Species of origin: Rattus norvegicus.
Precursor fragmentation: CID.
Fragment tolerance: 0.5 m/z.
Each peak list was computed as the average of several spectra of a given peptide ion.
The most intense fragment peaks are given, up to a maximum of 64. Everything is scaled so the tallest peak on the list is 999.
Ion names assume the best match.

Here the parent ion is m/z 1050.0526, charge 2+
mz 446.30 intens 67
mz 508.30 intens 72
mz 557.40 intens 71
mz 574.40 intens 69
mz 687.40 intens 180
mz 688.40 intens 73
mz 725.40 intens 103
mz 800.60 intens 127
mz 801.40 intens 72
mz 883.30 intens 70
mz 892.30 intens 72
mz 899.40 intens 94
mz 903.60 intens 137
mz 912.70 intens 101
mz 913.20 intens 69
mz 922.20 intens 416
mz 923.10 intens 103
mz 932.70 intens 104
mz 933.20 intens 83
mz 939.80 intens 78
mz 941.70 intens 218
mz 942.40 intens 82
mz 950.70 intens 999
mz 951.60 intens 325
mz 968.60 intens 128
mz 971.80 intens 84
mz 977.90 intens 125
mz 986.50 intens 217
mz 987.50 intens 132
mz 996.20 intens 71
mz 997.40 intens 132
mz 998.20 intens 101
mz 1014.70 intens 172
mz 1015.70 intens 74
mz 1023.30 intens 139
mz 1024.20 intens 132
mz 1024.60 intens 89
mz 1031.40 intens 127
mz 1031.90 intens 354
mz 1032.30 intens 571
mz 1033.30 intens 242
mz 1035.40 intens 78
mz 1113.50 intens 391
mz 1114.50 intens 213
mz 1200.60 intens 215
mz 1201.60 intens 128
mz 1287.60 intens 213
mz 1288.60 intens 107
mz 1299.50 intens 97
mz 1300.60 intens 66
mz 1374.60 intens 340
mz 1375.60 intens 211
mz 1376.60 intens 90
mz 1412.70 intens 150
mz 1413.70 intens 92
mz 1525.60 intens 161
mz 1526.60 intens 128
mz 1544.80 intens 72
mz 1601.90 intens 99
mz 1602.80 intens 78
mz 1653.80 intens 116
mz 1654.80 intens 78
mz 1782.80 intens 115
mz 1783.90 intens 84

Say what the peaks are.
ion	m/z
y4	446.30
y5 +Q	574.40
y6 +L	687.40
y7 +I	800.60
y10 +PSE	1113.50
y11 +S	1200.60
y12 +S	1287.60
y13 +S	1374.60
y15 +GL	1544.80
y16 +G	1601.90
y19++ +PGS	922.20
y20++ +G	950.70
y21++ +K	1014.70
b9	725.40
b11 +SS	899.40
b12 +S	986.50
b15 +PSE	1299.50
b16 +I	1412.70
b17 +L	1525.60
b18 +Q	1653.80
b19 +E	1782.80
y5-NH3	557.40
y19-H2O++	913.20
y6 13C	688.40
b12 13C	987.50
y10 13C	1114.50
y11 13C	1201.60
y12 13C	1288.60
b15 13C	1300.60
y13 13C	1375.60
b16 13C	1413.70
b17 13C	1526.60
y16 13C	1602.80
b18 13C	1654.80
b19 13C	1783.90

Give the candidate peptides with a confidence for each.
AKGPGSGGLSSSPSEILQELGK (99%)